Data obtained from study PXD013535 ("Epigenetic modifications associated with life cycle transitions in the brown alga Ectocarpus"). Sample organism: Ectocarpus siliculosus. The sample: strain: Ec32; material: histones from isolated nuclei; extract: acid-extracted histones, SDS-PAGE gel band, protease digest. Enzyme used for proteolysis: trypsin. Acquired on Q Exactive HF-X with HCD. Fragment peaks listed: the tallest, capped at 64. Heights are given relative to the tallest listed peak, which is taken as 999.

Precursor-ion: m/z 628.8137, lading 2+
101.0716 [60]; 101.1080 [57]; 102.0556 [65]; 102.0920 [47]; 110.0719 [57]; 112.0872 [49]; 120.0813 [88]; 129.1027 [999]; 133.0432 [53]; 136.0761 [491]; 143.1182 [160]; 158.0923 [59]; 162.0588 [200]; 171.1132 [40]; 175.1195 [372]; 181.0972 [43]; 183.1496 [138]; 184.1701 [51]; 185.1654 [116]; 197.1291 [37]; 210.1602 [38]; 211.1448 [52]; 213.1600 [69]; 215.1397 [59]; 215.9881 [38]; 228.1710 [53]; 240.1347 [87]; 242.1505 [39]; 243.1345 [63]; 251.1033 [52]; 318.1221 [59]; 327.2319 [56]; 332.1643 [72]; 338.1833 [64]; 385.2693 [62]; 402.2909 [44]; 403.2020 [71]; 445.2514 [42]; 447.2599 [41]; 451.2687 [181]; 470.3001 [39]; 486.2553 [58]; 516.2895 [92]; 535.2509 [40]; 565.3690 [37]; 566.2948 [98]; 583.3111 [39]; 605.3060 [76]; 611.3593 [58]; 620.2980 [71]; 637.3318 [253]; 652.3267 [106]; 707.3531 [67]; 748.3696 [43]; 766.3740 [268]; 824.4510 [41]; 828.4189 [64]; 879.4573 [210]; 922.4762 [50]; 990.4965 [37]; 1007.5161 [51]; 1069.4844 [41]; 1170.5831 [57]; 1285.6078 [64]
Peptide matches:
1) GIYRDFGLC[+57.0215]R, 0.90
Molecular formula: C55H85N17O15S; Theoretical neutral mass: 1255.6132 Da; Bonds covered: 4 of 9; Species: Ectocarpus siliculosus; Stretches of unproven order: G1-I2, Y3-D5, F6-L8
Annotated peaks: 112.0872 (immonium R-NH3), 120.0813 (immonium F), 133.0432 (immonium C(cam)), 136.0761 (immonium Y), 143.1182 (a2), 158.0923 (y1-NH3), 171.1132 (b2), 175.1195 (y1), 318.1221 (y2-NH3), 535.2509 (y8-NH3^2), 605.3060 (b5), 620.2980 (precursor-NH3^2), 652.3267 (y5), 922.4762 (b8), 1069.4844 (y8-NH3)
Likely interfering peptide: KVLEKDYQLEADLYR (3+, m/z 628.34): 228.1710 (b2), 338.1833 (y2), 451.2687 (y3), 470.3001 (b4), 566.2948 (y4), 637.3318 (y5), 766.3740 (y6), 879.4573 (y7), 1007.5161 (y8), 1170.5831 (y9), 1285.6078 (y10)